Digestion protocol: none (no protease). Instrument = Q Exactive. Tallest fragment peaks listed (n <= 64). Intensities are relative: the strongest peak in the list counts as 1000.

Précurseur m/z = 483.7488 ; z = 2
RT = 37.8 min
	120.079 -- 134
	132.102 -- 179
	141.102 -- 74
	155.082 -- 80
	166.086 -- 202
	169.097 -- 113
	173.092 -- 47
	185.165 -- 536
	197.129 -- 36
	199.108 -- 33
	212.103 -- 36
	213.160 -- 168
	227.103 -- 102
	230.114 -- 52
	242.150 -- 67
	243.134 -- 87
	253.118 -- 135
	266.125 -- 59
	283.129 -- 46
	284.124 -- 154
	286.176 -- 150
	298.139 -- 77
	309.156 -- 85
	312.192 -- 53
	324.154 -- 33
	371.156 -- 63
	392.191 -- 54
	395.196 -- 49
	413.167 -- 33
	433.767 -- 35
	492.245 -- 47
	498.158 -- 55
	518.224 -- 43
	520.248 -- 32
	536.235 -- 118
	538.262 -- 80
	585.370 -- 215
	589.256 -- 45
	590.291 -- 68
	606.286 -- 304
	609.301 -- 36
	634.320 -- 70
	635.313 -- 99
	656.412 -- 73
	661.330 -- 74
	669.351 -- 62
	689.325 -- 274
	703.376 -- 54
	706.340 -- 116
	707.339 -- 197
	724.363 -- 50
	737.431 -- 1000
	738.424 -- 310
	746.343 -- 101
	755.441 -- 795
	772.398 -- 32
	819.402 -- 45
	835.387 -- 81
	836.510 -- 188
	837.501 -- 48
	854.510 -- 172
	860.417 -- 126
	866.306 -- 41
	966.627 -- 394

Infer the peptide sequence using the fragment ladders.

For precursor m/z 483.7488 and charge 2+: neutral mass 965.483 Da.

Series: b; read from: N-terminus; start: a proton (1.007):
b2 169.097: +168.090 = a gap (could be A + P, in either order)
b3 298.139: +129.042 = E
b4 395.196: +97.057 = P
b5 492.245: +97.049 = P
b6 606.286: +114.041 = N
b7 707.339: +101.053 = T
b8 835.387: +128.048 = Q
The gap from the last b ion to the whole peptide (MH+, less water) is 113.09, which corresponds to L/I

The steps fix [gap 168.090]EPPNTQL, where a mass stands for residues that they leave open. Leu and Ile weigh the same, so both are written L.

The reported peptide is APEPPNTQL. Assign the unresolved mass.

168.090: AP, 168.090 by calculation
Whole peptide: calculated 965.482 Da, measured 965.483.

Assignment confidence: 99%
Marked peaks:
| m/z | ion |
|---|---|
| 606.286 | b6 |
| 689.325 | b7-H2O |
| 707.339 | b7 |
| 132.102 | y1 |
| 169.097 | b2 |
| 243.134 | y2-NH3 |
| 835.387 | b8 |
| 298.139 | b3 |
| 141.102 | a2 |
| 242.150 | y2-H2O |
| 669.351 | y6 |
| 395.196 | b4 |
| 492.245 | b5 |
| 589.256 | b6-NH3 |